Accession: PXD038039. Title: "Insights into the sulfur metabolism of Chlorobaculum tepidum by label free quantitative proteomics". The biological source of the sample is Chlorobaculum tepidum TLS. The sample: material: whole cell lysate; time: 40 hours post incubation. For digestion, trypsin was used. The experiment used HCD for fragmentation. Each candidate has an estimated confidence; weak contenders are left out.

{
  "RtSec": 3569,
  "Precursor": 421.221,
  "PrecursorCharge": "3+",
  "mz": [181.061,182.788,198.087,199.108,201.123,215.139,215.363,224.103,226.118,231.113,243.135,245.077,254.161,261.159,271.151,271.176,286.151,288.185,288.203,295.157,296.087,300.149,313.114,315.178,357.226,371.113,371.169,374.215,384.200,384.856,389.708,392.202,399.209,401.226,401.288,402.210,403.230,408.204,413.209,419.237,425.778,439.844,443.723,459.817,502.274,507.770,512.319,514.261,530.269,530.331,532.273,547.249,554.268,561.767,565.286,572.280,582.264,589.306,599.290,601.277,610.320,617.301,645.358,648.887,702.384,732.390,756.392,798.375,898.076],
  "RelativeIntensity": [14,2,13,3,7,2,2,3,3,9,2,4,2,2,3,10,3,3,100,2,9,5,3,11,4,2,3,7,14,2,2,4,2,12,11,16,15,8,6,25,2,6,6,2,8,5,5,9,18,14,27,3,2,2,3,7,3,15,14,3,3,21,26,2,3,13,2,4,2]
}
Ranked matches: {"RTGSQSLEDLR": "very strong, 99%"}
Mods: none | Formula: C50H88N18O20 | Theoretical neutral mass: 1260.6422 Da | Share of listed intensity explained: 59% | Bonds covered: 7 of 10 | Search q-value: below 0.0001 | Protein match: Phosphoenolpyruvate carboxylase (ppc, Q8KBZ2) | Organism: Chlorobaculum tepidum | Measured neutral mass: 1260.641 Da | Order not shown by the fragments: R1-G3, L10-R11
Peak labels: 201.123: internal SL, 215.139: internal LE-28, 243.135: internal LE, 245.077: internal ED, 271.176: y2-17, 288.203: y2, 300.149: b6-18^2+, 315.178: b3, 374.215: a4, 384.200: b4-18, 402.210: b4, 403.230: y3, 502.274: a5, 514.261: y4-18, 530.269: b5, 532.273: y4, 589.306: a6, 599.290: b6-18, 617.301: b6, 645.358: y5, 732.390: y6